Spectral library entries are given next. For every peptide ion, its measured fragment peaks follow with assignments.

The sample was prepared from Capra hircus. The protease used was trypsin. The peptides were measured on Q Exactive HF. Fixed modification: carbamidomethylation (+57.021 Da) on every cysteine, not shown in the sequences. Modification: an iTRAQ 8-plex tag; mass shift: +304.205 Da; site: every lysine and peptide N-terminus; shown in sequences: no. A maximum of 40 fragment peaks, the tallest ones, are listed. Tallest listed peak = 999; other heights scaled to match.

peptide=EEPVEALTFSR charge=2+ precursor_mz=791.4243
110.071 153
141.093 195
145.101 121
147.110 252
158.093 107 y1-NH3
159.105 150
163.111 179
169.134 105 int. PV-CO
174.085 167
175.119 485 y1
197.129 99 int. PV
201.183 420
203.183 327
205.191 220
218.110 114
219.193 193
221.194 169
227.428 206
249.153 170
305.208 103
326.170 173 int. EPV
333.166 351
397.208 236 int. PVEA
406.256 106 a1
434.249 999 b1
510.276 152 y4
535.293 130 a2
563.295 348 b2
694.392 342 y6
759.412 112 b4
771.414 207
823.445 138 y7
922.491 114 y8
959.488 99 b6
1001.550 100 y9-H2O
1019.551 973 y9
1148.597 331 y10
1259.633 146
1277.635 786
1417.765 112
Chance of being right: 99%

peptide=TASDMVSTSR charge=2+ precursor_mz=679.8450
104.053 154 immonium M
112.087 138 immonium R-NH3
145.100 107
147.109 129
158.093 154 y1-NH3
159.104 86
163.111 80
175.119 505 y1
201.182 300
203.183 280
205.190 103
219.192 96
227.426 157
231.116 82 int. MV
245.124 177 y2-NH3
262.152 150 y2
334.109 86 int. SDM
362.227 116
388.246 252
406.254 148 b1
450.232 170 y4
461.167 80
477.290 76 b2
549.301 149 y5
661.344 93 b4-H2O
670.838 104 precursor-H2O^2
795.364 96 y7
810.396 212 b5
882.396 302 y8
909.457 78 b6
935.436 88 y9-H2O
953.434 337 y9
1010.463 188
1036.468 206
1054.485 999
1140.509 117
1194.580 119
1198.569 114
1212.578 216
1216.584 174
Chance of being right: 99%

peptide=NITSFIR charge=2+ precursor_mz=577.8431
102.055 122
110.071 366
112.087 105 immonium R-NH3
136.076 156
141.092 172
145.100 212
147.109 184
153.108 199
158.093 227 y1-NH3
159.105 148
163.112 163
175.119 976 y1
200.139 133
201.182 365
203.184 335
205.190 146
219.192 161
221.108 109
228.134 132
233.165 117
271.177 264 y2-NH3
305.209 189
351.706 115
419.251 646 b1
440.272 138
451.313 122
522.303 136 y4
532.335 182 b2
623.352 248 y5
633.375 117 b3
702.404 199 b4-H2O
720.416 198 b4
736.436 231 y6
746.421 129
833.457 154
849.475 113 b5-H2O
850.480 999
1008.580 314
1012.585 349
1014.603 184
Chance of being right: 99%

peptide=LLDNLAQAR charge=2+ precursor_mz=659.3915
112.087 235 immonium R-NH3
136.076 435
140.082 173
145.101 177
147.108 184
158.092 239 y1-NH3
159.104 160
175.119 710 y1
201.182 506
203.184 352
205.189 180
227.434 197
255.146 826
263.103 203
272.171 297
304.224 164
305.210 210 tag ion
326.182 192
362.171 220
418.293 363 b1
419.235 164
420.237 503
445.252 165 y4
475.314 162
567.303 312
646.400 179 b3
653.342 268
666.373 347
672.381 751 y6
752.409 198
760.444 247 b4
787.408 288 y7
813.437 264
899.476 739
900.491 573 y8
1013.577 999
1014.505 643
1171.663 177
1172.602 263
1175.661 249
Chance of being right: 99%